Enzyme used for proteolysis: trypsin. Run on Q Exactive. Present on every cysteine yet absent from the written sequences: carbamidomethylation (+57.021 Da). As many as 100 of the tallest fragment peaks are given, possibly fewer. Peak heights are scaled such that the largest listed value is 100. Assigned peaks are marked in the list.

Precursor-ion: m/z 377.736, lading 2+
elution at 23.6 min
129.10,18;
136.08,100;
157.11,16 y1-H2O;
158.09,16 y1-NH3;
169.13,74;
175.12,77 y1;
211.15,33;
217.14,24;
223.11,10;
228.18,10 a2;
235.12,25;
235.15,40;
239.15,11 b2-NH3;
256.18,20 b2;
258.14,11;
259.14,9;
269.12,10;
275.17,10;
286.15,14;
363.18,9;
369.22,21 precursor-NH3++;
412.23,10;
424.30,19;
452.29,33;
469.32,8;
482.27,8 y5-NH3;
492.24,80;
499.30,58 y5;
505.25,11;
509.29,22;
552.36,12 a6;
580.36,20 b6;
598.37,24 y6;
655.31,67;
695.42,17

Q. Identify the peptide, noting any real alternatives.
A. RVGLGPR (confidence 90%)